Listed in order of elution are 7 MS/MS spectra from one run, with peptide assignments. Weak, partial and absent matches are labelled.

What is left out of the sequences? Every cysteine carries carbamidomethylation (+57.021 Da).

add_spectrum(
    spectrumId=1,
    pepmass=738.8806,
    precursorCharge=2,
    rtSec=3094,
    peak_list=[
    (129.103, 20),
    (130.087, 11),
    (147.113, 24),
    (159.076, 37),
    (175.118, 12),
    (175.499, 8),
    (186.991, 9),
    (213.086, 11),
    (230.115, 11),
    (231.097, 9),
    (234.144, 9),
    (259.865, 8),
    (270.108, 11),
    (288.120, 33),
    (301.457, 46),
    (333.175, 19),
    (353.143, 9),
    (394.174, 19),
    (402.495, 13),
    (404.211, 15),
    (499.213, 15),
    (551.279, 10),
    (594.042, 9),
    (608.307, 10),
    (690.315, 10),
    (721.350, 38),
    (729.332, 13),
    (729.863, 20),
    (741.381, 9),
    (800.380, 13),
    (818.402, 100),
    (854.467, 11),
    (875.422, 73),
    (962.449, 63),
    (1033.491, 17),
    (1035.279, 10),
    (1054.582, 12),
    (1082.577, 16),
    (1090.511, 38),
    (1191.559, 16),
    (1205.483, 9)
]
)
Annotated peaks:
y1-H2O 129.103
y1-NH3 130.087
y1 147.113
y2 234.144
y3 394.174
prec-NH3^2 729.863
b6 741.381
b7 854.467
a9 1054.582
b9 1082.577
Candidates, best first:
* RVVEEQLVECSK at M+1	high, 90%
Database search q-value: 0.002
Source protein: Plasmalemma vesicle associated protein (PLVAP, A0A8D0TX56)
Order not fixed by the main ion series: R1-Q6, V8-E9

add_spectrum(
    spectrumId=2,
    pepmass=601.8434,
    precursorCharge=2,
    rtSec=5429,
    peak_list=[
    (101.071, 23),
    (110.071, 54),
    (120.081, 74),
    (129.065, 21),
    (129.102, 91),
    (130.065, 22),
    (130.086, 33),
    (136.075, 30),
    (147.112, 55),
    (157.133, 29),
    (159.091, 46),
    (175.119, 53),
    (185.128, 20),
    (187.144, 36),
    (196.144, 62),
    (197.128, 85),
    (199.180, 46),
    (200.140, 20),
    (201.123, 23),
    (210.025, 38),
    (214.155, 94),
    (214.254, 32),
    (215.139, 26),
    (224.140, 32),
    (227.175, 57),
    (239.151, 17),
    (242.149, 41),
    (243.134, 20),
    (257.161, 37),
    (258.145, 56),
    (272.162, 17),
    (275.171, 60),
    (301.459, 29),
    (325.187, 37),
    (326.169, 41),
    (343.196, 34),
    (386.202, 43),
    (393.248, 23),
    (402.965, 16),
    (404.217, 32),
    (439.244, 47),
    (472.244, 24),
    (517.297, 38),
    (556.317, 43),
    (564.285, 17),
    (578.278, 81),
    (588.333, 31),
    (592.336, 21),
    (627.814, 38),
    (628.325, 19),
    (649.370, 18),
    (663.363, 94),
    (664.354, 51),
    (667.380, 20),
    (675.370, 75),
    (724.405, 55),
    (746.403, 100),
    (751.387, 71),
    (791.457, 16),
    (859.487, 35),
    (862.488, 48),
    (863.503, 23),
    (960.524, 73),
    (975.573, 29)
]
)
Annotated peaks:
a1 101.071
y1-H2O 129.102
y1-NH3 130.086
y1 147.112
a2 214.155
b2-H2O 224.140
b2 242.149
y2-H2O 257.161
y2-NH3 258.145
internal-LAS 272.162
y2 275.171
b3-H2O 325.187
b3-NH3 326.169
b3 343.196
y3-H2O 386.202
y3 404.217
y4 517.297
y5 588.333
prec-H2O^2 592.336
b7-H2O 667.380
y6 675.370
y7 746.403
y8 859.487
Candidates, best first:
* QLTLASALEQK at M+1	very high, 99%
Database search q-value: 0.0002
Order not fixed by the main ion series: Q1-L2

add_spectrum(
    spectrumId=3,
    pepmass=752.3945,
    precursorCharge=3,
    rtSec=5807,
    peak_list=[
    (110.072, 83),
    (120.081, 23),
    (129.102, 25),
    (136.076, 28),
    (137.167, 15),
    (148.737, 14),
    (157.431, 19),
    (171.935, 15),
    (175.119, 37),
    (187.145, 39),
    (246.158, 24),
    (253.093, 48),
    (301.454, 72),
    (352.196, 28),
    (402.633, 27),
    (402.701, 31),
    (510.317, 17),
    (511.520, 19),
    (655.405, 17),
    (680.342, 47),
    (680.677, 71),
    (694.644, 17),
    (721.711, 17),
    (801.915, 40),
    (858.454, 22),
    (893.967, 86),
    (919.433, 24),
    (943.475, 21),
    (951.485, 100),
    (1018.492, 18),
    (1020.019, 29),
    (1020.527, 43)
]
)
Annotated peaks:
immonium H 110.072
immonium F 120.081
y1 175.119
a2 187.145
internal-HD 253.093
b3 352.196
y4-NH3 510.317
y17^3 680.342
y17^3 iso1 680.677
y13^2 801.915
y14^2 858.454
y15^2 893.967
y16^2 951.485
y17^2 1020.019
y17^2 iso1 1020.527
Candidates, best first:
* TLHDAICVFEQNQGLPVRR at M+2	high, 90%
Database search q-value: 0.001
Order not fixed by the main ion series: T1-L2, C7-R18

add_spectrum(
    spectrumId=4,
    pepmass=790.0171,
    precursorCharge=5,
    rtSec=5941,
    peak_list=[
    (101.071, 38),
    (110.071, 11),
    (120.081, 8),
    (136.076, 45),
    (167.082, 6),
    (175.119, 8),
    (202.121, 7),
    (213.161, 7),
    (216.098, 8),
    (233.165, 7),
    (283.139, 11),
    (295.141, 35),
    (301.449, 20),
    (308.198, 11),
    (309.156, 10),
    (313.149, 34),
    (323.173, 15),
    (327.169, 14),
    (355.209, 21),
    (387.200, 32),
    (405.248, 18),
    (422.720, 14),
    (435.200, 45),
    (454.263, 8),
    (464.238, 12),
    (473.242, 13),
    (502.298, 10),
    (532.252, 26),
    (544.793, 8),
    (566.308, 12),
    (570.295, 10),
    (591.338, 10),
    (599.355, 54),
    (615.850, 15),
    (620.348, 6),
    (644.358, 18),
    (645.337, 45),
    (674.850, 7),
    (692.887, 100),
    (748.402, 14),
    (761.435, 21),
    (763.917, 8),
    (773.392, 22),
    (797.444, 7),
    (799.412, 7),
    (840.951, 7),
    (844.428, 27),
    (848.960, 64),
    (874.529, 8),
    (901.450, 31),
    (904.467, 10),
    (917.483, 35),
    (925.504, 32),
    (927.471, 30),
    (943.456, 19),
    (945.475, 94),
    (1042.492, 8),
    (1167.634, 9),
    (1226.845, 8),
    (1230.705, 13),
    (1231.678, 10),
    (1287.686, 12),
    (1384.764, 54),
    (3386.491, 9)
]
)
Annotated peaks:
immonium Q 101.071
immonium H 110.071
immonium Y 136.076
internal-SQ 216.098
internal-QPG 283.139
internal-SQP-H2O 295.141
internal-PPL 308.198
internal-SQP 313.149
b5^2 323.173
y3 355.209
b6^2 387.200
internal-PPPL 405.248
b7^2 422.720
b3 435.200
b8-H2O^2 464.238
b8^2 473.242
internal-PPPPL 502.298
b4 532.252
y17^3 566.308
b10^2 570.295
y5 591.338
internal-PPPPPL 599.355
y12^2 615.850
y13^2 644.358
b5 645.337
y14^2 692.887
y15-NH3^2 748.402
y7 761.435
b14-NH3^2 763.917
b6 773.392
b7 844.428
y17^2 848.960
y8 874.529
y18-NH3^2 904.467
a8 917.483
b8-H2O 927.471
b8 945.475
y12 1230.705
y14 1384.764
Candidates, best first:
* RYDPLQATPPPPPLPTQYSQPSQPGPSTALGLHVHAK at M+2	high, 90%
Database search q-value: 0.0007
Order not fixed by the main ion series: R1-D3, P11-Q20, P21-Q23, P26-A29, G31-L32, H33-V34, H35-K37

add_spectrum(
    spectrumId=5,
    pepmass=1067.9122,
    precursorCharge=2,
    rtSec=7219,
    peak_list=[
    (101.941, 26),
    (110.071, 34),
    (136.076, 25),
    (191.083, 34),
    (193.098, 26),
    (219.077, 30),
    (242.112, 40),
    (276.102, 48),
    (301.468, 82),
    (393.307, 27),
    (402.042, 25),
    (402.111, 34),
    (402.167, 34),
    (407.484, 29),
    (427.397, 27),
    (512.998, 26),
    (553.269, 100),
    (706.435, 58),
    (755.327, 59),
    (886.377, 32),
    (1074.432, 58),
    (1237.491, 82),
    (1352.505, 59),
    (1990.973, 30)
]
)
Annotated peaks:
immonium Y 136.076
a2 191.083
b2 219.077
b3 276.102
y5 553.269
y7 755.327
y8 886.377
y10 1074.432
y11 1237.491
y12 1352.505
Candidates, best first:
* SMGYDDLDYGMMSDYGTGR at M+1	high, 90%
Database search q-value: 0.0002
Order not fixed by the main ion series: S1-M2, Y4-L7, G10-M11, S13-D14, Y15-R19

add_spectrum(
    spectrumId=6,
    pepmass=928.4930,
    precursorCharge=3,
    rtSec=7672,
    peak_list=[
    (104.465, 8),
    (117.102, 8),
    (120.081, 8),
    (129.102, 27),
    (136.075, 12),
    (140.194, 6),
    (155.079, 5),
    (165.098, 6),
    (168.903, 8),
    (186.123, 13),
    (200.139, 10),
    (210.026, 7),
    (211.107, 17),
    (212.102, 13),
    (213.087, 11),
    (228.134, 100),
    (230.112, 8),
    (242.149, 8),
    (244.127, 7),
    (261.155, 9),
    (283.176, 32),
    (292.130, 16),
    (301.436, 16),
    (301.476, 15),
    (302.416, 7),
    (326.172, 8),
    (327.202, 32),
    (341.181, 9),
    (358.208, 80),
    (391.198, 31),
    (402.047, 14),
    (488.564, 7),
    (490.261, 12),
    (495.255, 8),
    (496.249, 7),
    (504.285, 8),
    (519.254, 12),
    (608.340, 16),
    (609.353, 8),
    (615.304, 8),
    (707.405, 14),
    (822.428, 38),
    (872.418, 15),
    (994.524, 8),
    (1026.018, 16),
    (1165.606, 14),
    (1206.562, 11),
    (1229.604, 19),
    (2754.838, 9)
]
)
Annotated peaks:
y1-H2O 129.102
immonium Y 136.075
internal-PG 155.079
internal-GK 186.123
a2 200.139
b2-NH3 211.107
internal-PN 212.102
internal-PD 213.087
b2 228.134
internal-QI 242.149
y2-NH3 244.127
y2 261.155
internal-PGK 283.176
internal-PDI 326.172
b3 327.202
y3-NH3 341.181
y3 358.208
internal-QVY 391.198
b4 490.261
internal-PGKPD 495.255
internal-QVYQ 519.254
internal-PGKPDI 608.340
y12^2 615.304
y20^2 1026.018
y12 1229.604
Candidates, best first:
* VQVYQIPGKPDIVDPASELM[+15.9949]AGVPNK at M+2	moderate, 70%
* VQVYQIPGKPDIVDP[+15.9949]ASELMAGVPNK at M+2	very low, 15%
These differ only in where the modification sits.

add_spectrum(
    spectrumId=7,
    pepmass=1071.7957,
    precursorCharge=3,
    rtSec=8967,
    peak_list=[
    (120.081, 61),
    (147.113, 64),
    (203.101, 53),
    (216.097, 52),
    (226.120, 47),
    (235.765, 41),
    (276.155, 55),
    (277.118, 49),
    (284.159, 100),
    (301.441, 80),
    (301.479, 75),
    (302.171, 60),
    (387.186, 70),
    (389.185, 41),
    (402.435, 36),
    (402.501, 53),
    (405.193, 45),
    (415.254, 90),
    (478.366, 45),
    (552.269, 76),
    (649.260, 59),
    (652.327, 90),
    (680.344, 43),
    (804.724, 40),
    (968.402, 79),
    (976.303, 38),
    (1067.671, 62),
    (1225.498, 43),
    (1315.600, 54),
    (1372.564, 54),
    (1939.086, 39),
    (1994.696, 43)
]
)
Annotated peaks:
immonium F 120.081
y1 147.113
y3^2 203.101
y2 276.155
a3 302.171
y3-H2O 387.186
y3 405.193
y4 552.269
internal-PQYME 649.260
y7 968.402
y9 1225.498
y10 1372.564
Candidates, best first:
* ELSQGTPQYMESMEQVFEQCQQFEEK at M+3	high, 85%
* anything else	very low, 15%
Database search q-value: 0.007
Order not fixed by the main ion series: E1-V16, E18-Q19, C20-Q22

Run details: Species: Sus scrofa domesticus. The proteins underwent trypsin digestion. Instrument and fragmentation method: Q Exactive HF, HCD.